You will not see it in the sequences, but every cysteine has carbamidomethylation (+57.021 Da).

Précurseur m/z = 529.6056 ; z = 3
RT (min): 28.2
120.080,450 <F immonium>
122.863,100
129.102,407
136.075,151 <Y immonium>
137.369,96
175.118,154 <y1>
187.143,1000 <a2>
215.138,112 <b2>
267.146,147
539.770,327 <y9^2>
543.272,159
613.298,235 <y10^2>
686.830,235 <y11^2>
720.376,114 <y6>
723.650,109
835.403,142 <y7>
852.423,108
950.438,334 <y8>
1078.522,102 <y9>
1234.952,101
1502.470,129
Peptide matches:
  TIFFKDDGNYKT(-h2o)R | 75%
  TIFFKDD(-h2o)GNYKTR | 5%
The site of the modification is ambiguous.
Protein match: Green fluorescent protein (GFP, P42212) | Protein's organism: Aequorea victoria | Neutral mass: 1585.795 Da

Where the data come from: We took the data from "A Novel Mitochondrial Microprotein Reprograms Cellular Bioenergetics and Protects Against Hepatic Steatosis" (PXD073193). The sample comes from Homo sapiens. The study looks for proteins that interact with MNP33, a newly found 28-amino-acid mitochondrial microprotein that protects against hepatic steatosis. Proteins were immunoprecipitated from human cells, run on a gel, and excised bands were analysed by LC-MS/MS in duplicate experiments. Conditions of this sample: extract: immunoprecipitate, in-gel tryptic digest. Proteins were cut into peptides with trypsin. Instrument: Orbitrap Exploris 480 (fragmentation by HCD).